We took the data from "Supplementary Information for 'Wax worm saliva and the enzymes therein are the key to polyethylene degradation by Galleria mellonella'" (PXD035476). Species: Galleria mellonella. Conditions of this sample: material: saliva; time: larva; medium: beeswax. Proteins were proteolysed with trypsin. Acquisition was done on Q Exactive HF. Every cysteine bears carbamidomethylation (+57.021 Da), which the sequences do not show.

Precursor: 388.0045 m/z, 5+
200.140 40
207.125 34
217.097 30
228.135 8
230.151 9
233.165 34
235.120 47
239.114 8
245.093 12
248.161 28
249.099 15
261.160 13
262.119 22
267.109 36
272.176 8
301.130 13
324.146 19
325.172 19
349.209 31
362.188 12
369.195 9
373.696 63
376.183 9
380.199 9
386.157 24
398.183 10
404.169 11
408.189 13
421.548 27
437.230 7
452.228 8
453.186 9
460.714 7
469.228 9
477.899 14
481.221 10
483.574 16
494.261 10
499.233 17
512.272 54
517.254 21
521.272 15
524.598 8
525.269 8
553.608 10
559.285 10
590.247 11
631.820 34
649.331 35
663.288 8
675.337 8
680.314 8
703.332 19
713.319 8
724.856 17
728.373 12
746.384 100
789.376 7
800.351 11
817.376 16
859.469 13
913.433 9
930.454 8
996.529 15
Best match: LFNLWHEHLPHYTTK, 0.99
Calculated mass: 1934.9792 Da | Intensity explained: 77% | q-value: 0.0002
Assignments: 200.140 internal NL-CO; 207.125 internal PH-CO; 228.135 internal NL; 230.151 y2-H2O; 233.165 a2; 235.120 internal PH; 239.114 internal HE-CO; 248.161 y2; 249.099 internal HE-H2O; 261.160 b2; 262.119 internal FN; 267.109 internal HE; 301.130 internal HY; 324.146 internal WH; 325.172 y5++; 349.209 y3; 373.696 y6++; 386.157 internal HEH-H2O; 398.183 internal PHY; 404.169 internal HEH; 421.548 y10+++; 437.230 internal LWH; 453.186 internal WHE; 483.574 y11+++; 494.261 y4-H2O; 499.233 internal PHYT; 512.272 y4; 517.254 internal HEHL; 521.272 y12+++; 559.285 y13+++; 590.247 internal WHEH; 631.820 y10++; 649.331 y5; 724.856 y11++; 728.373 y6-H2O; 746.384 y6; 859.469 y7; 996.529 y8